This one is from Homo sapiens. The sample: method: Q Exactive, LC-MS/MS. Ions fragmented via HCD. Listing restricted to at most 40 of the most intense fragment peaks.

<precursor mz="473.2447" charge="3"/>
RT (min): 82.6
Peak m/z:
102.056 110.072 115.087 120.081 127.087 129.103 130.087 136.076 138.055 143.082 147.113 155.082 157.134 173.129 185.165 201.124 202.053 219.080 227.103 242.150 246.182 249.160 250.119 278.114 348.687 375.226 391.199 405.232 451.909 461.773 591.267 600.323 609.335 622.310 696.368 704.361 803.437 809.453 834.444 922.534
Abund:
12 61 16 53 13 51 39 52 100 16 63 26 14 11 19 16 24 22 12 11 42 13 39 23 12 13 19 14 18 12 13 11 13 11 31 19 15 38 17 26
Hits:
#1 AM[+15.9949]NYLLSHPEVK 0.99
PTMs: oxidation on M2
Calculated mass: 1416.7071 Da
Protein match: Acyl-coenzyme A thioesterase 2, mitochondrial (ACOT2, P49753)
Precursor neutral mass: 1416.712 Da
Residues the ladder does not order: A1-M2, N3-Y4, H8-P9
Identified fragments:
147.113  y1
246.182  y2
375.226  y3
609.335  y5
696.368  y6
348.687  y6++
809.453  y7
405.232  y7++
922.534  y8
461.773  y8++
600.323  y10++
219.080  b2
129.103  y1-H2O
130.087  y1-NH3
155.082  b2-CH4SO
591.267  b5-H2O
451.909  precursor-CH4SO+++
173.129  int. LS-CO
201.124  int. LS
227.103  int. PE
250.119  int. NY-CO
278.114  int. NY
391.199  int. NYL
102.056  imm(E)
110.072  imm(H)
136.076  imm(Y)